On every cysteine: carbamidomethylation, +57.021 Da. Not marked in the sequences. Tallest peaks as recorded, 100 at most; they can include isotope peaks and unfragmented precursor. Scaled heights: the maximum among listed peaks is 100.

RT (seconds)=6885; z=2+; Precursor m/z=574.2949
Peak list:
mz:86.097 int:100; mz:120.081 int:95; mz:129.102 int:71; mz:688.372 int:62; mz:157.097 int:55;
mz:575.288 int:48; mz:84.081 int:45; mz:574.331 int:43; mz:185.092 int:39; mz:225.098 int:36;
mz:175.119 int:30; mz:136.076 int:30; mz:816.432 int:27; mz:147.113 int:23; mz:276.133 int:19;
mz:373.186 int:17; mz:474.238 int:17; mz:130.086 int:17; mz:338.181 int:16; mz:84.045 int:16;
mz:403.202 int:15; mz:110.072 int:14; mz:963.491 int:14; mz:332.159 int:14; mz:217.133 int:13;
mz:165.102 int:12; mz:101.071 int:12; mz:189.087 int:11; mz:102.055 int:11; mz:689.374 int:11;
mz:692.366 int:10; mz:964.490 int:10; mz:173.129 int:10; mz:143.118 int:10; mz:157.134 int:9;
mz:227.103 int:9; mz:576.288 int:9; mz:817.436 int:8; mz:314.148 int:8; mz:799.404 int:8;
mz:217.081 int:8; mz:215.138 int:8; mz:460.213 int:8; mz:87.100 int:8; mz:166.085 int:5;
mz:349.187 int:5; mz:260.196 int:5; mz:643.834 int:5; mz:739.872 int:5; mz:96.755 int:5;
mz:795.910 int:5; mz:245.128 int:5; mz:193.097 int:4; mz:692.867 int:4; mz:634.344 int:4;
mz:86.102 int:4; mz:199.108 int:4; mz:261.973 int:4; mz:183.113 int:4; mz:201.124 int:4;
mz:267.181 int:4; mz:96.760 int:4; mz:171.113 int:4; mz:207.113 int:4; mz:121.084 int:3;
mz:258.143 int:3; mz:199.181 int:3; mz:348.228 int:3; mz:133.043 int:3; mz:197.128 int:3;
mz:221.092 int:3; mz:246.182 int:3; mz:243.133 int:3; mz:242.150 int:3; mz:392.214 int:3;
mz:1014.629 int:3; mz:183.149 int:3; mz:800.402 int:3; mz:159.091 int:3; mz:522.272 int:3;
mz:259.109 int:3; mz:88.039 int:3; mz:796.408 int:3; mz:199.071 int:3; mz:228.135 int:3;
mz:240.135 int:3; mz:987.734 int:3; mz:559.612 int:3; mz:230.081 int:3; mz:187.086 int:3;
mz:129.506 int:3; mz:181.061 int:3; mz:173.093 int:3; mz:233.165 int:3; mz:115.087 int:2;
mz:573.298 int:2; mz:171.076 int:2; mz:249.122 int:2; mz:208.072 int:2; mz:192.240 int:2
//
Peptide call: SPFQLTAGGNR
How sure: 0.99
PTMs: none | Molecular formula: C49H78N16O16 | Error: -2.5 ppm | Share of listed intensity explained: 51% | Cleavages seen: 6 of 10 | From protein: Gamma-butyrobetaine dioxygenase (TRIADDRAFT_38529, B3SDF1) | Position in protein: 396-406 | Measured neutral mass: 1146.575 Da | Residues the ladder does not order: S1-P2, L5-T6, G8-N10
Matched peaks: 84.045 is imm Q-NH3 | 86.097 is imm L/I | 87.100 is imm L/I isotope | 101.071 is imm Q | 120.081 is imm F | 121.084 is imm F isotope | 157.097 is a2 | 173.093 is internal-TA | 175.119 is y1 | 185.092 is b2 | 197.128 is internal-LT-H2O | 215.138 is internal-LT | 217.133 is internal-PF-CO | 242.150 is internal-QL | 245.128 is internal-PF | 276.133 is internal-FQ | 314.148 is b3-H2O | 332.159 is b3 | 373.186 is internal-PFQ | 403.202 is y4 | 460.213 is b4 | 474.238 is y5 | 522.272 is y10-NH3^2+ | 688.372 is y7 | 689.374 is y7 isotope | 799.404 is y8-NH3 | 800.402 is y8-NH3 isotope | 816.432 is y8 | 817.436 is y8 isotope | 963.491 is y9 | 964.490 is y9 isotope

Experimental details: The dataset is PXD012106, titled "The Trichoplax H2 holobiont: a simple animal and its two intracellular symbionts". Organism: Trichoplax sp. H2. Sample conditions: material: whole animals. Protein cleavage by trypsin. Instrument used: Q Exactive. Fragmentation used: HCD.